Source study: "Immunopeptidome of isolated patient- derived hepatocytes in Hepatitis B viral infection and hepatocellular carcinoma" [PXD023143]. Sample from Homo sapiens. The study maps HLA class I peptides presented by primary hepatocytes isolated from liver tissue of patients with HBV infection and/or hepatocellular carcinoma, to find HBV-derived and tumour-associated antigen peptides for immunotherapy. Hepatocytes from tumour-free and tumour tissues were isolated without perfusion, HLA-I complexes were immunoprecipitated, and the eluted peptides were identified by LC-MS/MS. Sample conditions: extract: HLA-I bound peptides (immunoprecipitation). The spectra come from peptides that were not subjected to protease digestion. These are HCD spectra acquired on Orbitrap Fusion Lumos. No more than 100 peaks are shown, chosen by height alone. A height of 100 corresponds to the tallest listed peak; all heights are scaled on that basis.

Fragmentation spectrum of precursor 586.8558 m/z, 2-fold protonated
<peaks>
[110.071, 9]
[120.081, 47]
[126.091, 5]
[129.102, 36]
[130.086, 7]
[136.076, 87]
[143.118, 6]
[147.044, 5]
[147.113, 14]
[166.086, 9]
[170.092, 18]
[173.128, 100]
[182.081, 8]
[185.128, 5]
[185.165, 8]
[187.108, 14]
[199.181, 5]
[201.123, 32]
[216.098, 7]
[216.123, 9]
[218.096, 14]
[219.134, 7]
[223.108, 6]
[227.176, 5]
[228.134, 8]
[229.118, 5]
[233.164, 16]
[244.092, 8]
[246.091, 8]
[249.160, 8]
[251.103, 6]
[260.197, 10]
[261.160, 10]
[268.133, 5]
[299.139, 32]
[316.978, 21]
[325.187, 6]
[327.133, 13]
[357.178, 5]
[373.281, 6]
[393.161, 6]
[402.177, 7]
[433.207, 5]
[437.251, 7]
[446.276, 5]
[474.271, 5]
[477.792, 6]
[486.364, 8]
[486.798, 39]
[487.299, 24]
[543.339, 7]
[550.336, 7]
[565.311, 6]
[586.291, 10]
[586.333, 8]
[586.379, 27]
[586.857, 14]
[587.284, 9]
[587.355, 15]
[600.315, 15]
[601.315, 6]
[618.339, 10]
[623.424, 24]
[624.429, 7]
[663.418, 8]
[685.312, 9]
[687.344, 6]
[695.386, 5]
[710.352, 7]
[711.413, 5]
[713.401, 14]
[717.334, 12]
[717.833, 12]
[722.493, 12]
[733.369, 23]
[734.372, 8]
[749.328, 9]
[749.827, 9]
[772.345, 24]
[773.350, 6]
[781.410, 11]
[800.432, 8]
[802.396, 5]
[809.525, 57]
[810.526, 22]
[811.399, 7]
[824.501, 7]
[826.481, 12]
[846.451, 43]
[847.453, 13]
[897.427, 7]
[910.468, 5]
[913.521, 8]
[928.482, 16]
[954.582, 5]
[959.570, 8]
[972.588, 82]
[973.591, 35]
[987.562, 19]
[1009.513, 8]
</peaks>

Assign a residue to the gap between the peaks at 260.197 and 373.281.
For a gap of 113.084, the match is leucine or isoleucine (L/I), with residue mass 113.084.

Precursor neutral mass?
(m/z − 1.00728) × 2 = 1171.697 Da.

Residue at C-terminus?
Lysine, written K.

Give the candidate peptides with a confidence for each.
{"SLYSVHLLLK": "very high, 99%"}

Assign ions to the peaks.
  147.11 y1+
  260.20 y2+
  373.28 y3+
  486.36 y4+
  623.42 y5+
  722.49 y6+
  809.53 y7+
  972.59 y8+
  486.80 y8++
  543.34 y9++
  201.12 b2+
  687.34 b6+
  800.43 b7+
  913.52 b8+
  129.10 y1-H2O+
  130.09 y1-NH3+
  954.58 y8-H2O+
  477.79 y8-H2O++
  433.21 b4-H2O+
  173.13 a2+
  586.86 p++
  187.11 int(SV)
  199.18 int(LL-CO)
  223.11 int(YS-CO)
  227.18 int(LL)
  251.10 int(YS)
  437.25 int(SVHL)
  110.07 immonium H
  136.08 immonium Y
  487.30 y8++ iso1
  587.36 p++ iso1
  624.43 y5+ iso1
  810.53 y7+ iso1
  973.59 y8+ iso1

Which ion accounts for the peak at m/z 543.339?
That's y9++ at m/z 543.339, in other words the last 9 residues (LYSVHLLLK), charge 2+.